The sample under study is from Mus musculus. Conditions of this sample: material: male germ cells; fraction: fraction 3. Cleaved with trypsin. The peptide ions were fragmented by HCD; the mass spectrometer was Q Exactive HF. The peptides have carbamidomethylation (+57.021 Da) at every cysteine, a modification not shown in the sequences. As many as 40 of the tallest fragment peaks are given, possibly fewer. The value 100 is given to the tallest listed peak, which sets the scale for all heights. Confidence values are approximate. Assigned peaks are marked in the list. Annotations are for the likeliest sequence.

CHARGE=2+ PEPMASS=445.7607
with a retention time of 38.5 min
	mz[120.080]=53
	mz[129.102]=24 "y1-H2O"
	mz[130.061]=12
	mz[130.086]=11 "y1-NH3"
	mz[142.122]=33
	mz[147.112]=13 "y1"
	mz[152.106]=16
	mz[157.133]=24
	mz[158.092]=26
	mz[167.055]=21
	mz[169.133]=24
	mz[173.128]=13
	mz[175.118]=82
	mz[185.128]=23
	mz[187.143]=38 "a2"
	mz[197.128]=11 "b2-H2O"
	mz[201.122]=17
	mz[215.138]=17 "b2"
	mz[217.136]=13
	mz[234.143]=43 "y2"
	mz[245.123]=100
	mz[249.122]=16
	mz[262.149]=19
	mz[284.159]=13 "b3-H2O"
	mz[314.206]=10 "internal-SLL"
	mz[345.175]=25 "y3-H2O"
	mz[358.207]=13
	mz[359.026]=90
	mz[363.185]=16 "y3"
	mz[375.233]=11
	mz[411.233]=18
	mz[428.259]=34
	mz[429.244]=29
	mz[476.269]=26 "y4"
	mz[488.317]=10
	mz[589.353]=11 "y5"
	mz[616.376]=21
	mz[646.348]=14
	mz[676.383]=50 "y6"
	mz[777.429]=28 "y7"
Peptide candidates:
  LTSLLESK	near certain, 99%
Mods: none
Calculated mass: 889.5120 Da
Explained intensity: 31%
Cleavages seen: 7 of 7
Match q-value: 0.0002
Source protein: Tetratricopeptide repeat protein 5 (Ttc5, Q99LG4)
Position in protein: 274-281
Neutral mass: 889.507 Da